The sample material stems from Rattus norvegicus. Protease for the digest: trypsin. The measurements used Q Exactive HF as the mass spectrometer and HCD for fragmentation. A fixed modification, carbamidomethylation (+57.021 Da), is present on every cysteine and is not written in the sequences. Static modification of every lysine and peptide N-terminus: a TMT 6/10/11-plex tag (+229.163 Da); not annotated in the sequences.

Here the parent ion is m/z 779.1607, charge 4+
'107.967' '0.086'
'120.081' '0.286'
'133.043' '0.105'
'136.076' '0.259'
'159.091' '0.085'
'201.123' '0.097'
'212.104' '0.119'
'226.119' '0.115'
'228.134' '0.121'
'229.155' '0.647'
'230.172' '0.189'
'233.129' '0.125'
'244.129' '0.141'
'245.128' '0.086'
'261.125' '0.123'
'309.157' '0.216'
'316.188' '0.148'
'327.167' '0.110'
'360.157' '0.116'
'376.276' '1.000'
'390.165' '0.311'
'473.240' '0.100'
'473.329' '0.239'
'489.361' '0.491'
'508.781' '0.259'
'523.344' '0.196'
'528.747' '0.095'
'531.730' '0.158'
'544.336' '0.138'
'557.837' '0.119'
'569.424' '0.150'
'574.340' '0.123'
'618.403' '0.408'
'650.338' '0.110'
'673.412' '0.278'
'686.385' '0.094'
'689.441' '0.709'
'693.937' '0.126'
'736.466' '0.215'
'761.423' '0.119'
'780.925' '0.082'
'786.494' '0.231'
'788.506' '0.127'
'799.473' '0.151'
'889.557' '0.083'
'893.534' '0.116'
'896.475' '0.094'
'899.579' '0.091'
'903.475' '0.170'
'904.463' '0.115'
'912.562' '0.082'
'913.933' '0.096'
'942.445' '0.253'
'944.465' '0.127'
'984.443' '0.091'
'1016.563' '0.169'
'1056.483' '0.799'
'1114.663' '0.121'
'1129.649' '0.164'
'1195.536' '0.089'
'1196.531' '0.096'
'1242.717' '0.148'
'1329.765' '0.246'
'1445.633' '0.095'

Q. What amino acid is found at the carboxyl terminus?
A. Residue: lysine (K).

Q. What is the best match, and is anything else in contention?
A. {"EYQEYNPYEVLNLDPGATVAEIK": "almost certain, 99%"}

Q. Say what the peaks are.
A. 136.08 (immonium Y), 226.12 (internal PGA), 230.17 (intact tag), 327.17 (internal PGAT), 376.28 (y(1)), 390.17 (internal PYE), 489.36 (y(2)), 557.84 (y(9)^2), 618.40 (y(3)), 650.34 (b(3)), 689.44 (y(4)), 788.51 (y(5)), 889.56 (y(6)), 942.45 (b(5)), 1056.48 (b(6)), 1114.66 (y(9)), 1445.63 (b(9))

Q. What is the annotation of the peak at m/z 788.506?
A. Identity of m/z 788.506: y(5) - the last 5 residues (VAEIK), charge 1+.